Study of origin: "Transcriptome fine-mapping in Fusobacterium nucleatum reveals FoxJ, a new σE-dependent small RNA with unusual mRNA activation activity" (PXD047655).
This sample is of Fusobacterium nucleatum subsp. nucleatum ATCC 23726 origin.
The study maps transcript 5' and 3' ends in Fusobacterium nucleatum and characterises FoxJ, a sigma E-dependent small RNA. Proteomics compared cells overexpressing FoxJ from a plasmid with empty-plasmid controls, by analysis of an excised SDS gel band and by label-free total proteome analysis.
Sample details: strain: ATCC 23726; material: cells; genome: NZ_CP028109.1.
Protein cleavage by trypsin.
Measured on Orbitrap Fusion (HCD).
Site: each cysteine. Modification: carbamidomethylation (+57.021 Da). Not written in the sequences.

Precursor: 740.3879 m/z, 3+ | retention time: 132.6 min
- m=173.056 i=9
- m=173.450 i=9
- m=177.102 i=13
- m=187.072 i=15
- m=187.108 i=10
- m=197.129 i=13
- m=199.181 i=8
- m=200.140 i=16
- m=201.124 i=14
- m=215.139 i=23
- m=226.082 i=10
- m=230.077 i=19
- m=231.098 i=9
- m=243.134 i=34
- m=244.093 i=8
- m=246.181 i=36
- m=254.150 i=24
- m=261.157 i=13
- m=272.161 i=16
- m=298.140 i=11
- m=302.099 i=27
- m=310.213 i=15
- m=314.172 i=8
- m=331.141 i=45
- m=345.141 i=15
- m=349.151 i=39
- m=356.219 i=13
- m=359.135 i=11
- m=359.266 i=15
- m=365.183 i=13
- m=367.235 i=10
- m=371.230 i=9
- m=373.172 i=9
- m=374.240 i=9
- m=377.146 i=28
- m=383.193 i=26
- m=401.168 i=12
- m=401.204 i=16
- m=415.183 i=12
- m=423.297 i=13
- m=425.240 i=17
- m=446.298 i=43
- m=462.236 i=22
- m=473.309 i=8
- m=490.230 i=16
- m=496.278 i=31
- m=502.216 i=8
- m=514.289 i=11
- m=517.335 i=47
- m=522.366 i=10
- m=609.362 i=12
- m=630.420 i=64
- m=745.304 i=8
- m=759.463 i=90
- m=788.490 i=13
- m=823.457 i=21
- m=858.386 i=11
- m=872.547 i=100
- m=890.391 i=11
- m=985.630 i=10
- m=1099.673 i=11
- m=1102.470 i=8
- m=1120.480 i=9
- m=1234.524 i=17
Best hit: GDGFIGEDVTENILEIASIVK
Posterior probability: 0.99
Modified residues: none; Monoisotopic mass: 2218.1369 Da; Backbone bonds with an ion: 14 of 20; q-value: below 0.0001; Protein: DNA ligase (ligA, Q8RI94); Protein positions: 161-181; Residues whose order the peaks leave open: G1-D2, G6-V9, T10-E11, V20-K21
Peaks accounted for:
- 173.056: b2
- 187.072: internal-GE
- 201.124: internal-VT
- 215.139: y4-17^2
- 226.082: internal-EN-18
- 230.077: b3
- 231.098: internal-TE
- 243.134: internal-LE
- 244.093: internal-EN
- 246.181: y2
- 254.150: internal-IAS-18
- 272.161: internal-IAS
- 302.099: internal-GED
- 314.172: internal-EIA
- 345.141: internal-TEN
- 349.151: a4
- 356.219: internal-ILE
- 359.135: b4-18
- 359.266: y3
- 371.230: y7-18^2
- 377.146: b4
- 401.168: internal-GEDV
- 401.204: internal-EIAS
- 415.183: internal-IGED
- 446.298: y4
- 462.236: a5
- 490.230: b5
- 517.335: y5
- 630.420: y6
- 759.463: y7
- 872.547: y8
- 890.391: b9
- 985.630: y9
- 1099.673: y10
- 1102.470: b11-18
- 1120.480: b11
- 1234.524: b12